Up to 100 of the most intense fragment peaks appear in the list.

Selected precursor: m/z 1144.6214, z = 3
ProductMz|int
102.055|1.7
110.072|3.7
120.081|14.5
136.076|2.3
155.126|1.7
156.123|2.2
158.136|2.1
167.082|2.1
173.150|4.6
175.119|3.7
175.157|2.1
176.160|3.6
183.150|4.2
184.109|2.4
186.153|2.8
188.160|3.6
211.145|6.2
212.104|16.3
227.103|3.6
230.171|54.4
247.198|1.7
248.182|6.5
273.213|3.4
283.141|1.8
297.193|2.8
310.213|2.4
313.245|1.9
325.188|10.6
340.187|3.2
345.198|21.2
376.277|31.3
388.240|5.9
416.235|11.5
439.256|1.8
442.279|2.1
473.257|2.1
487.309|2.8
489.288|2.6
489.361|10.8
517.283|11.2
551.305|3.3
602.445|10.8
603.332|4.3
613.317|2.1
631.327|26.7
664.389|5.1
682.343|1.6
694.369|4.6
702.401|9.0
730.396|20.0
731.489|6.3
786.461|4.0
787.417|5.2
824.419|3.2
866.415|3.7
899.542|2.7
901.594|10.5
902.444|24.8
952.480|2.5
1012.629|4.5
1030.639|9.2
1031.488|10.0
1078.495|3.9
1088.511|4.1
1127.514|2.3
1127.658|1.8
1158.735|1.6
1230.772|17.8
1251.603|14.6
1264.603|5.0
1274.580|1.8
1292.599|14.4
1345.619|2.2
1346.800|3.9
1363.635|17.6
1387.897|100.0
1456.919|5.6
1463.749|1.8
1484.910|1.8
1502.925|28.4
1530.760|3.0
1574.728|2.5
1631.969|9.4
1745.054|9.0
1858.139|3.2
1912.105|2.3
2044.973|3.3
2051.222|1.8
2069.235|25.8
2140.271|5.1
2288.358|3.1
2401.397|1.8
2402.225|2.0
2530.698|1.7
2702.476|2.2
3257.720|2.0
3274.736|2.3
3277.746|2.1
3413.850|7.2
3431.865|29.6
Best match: [+229.1629]-DATNVGDEGGFAPNILEN[+0.9840]K[+229.1629]EGLELLK[+229.1629]
Certainty: 0.99
Also possible: none
Molecular formula: C143[13C]12H250N33[15N]3O50; Monoisotopic mass: 3430.8440 Da; Explained intensity: 78%; Bonds covered: 22 of 25; Protein match: Alpha-enolase (ENO1, P06733); Organism: Homo sapiens; Neutral mass: 3430.842 Da; Order taken from the database: G10-F11, P13-N14, G21-L22
Peak identities:
102.055 → imm. E
120.081 → imm. F
184.109 → int(PN-CO)
212.104 → int(PN)
230.171 → tag ion
283.141 → int(APN)
325.188 → int(PNI)
345.198 → b1
376.277 → y1
388.240 → a2
416.235 → b2
487.309 → int(K[+229.1629]E)
489.288 → a3
489.361 → y2
517.283 → b3
602.445 → y3
603.332 → a4
613.317 → b4-H2O
631.327 → b4
682.343 → int(PNILEN[+0.9840])
702.401 → a5
730.396 → b5
731.489 → y4
787.417 → b6
901.594 → y6
902.444 → b7
1012.629 → y7-H2O
1030.639 → y7
1031.488 → b8
1088.511 → b9
1127.514 → b10-H2O
1264.603 → a11
1274.580 → b11-H2O
1292.599 → b11
1345.619 → b12-H2O
1363.635 → b12
1387.897 → y8
1463.749 → b24-NH3 2+
1484.910 → y9-H2O
1502.925 → y9
1574.728 → b14
1631.969 → y10
1745.054 → y11
1858.139 → y12
2044.973 → b18
2051.222 → y14-H2O
2069.235 → y14
2140.271 → y15
2401.397 → y18
2402.225 → b19
2702.476 → y21
3431.865 → precursor

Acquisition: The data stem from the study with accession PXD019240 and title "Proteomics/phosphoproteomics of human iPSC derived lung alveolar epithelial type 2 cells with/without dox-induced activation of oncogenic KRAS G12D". Species: Homo sapiens. Sample conditions: strain: iPSC line with NKX2-1 GFP and SFTPC tdTomato reporters; material: iPSC-derived alveolar epithelial type 2 cells; genotype: doxycycline-inducible KRAS G12D in AAVS1; extract: whole proteome; tmt mix: doxycycline vs vehicle. Cleaved with trypsin. The data come from Q Exactive HF-X. The peak lists were processed by MaxQuant, which moves fragments of known charge to their 1+ m/z.